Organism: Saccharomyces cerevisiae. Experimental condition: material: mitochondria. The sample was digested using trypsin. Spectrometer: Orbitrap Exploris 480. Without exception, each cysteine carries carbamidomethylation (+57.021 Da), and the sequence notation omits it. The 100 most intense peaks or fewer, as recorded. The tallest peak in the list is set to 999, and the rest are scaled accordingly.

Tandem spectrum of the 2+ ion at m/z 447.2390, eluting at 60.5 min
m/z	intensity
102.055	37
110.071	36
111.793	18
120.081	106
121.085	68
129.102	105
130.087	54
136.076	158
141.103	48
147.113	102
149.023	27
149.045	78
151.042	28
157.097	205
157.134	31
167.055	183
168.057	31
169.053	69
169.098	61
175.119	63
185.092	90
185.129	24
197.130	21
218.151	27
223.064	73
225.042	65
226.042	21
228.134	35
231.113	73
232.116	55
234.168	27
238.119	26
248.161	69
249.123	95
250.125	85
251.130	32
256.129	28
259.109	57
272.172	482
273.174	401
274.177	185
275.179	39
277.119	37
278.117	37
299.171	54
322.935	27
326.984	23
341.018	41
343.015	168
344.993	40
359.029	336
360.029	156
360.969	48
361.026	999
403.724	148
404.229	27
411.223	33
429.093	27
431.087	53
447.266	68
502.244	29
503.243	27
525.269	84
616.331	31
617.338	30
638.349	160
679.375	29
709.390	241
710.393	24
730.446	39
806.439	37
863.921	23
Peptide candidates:
- SPAINYTK	99%
Molecular formula: C40H64N10O13 | Calculated monoisotopic mass: 892.4654 Da | Mass error: -2.2 ppm | Share of listed intensity explained: 25% | Backbone bonds with an ion: 7 of 7 | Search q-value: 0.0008 | Protein: Cytochrome b-c1 complex subunit 2, mitochondrial (QCR2, P07257) | Species: Saccharomyces cerevisiae
Annotation: 129.102 y1-H2O | 130.087 y1-NH3 | 136.076 Imm-Y | 147.113 y1 | 157.097 a2 | 185.092 b2 | 228.134 a3 | 238.119 b3-H2O | 248.161 y2 | 256.129 b3 | 299.171 internal AIN | 403.724 y7++ | 404.229 y7++ iso1 | 411.223 y3 | 525.269 y4 | 638.349 y5 | 709.390 y6 | 710.393 y6 iso1 | 806.439 y7